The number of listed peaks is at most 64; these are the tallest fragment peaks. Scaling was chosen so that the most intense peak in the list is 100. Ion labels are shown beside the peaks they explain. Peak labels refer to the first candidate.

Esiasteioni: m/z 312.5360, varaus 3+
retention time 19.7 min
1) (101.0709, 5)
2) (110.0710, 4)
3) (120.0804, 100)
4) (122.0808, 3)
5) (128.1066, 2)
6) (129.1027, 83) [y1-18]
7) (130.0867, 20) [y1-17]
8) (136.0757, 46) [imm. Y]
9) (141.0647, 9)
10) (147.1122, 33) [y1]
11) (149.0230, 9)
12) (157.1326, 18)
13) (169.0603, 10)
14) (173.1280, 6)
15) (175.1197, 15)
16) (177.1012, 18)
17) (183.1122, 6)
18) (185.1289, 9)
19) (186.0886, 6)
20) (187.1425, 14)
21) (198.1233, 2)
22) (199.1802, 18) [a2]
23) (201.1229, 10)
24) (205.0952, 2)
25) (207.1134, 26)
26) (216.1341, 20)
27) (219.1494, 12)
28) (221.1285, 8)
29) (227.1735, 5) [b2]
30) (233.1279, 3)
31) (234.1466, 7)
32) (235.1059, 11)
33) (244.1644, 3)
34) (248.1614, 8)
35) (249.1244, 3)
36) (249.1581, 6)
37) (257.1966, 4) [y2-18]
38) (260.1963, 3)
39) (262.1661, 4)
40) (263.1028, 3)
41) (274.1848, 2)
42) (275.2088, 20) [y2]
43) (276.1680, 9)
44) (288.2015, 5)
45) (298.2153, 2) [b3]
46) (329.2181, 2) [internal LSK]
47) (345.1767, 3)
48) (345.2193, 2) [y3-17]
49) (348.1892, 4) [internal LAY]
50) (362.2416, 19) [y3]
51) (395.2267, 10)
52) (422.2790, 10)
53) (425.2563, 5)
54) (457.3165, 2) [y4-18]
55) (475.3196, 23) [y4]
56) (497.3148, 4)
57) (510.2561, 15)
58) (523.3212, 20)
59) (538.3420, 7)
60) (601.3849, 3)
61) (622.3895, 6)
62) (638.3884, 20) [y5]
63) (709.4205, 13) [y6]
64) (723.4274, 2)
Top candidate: LLAYLSKK, probability 0.99
PTMs: none; Precursor mass error: +1.1 ppm; Matched intensity: 40%; Protein's organism: Arabidopsis thaliana; Order not shown by the fragments: none

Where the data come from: The material is from Arabidopsis thaliana. Recorded for this sample: strain: Col-0; material: seedling nuclei; time: 15-day-old seedlings; medium: MS medium with 1% sucrose; extract: nuclear protein extract. Digestion enzyme: trypsin. Data acquired on Q Exactive Plus.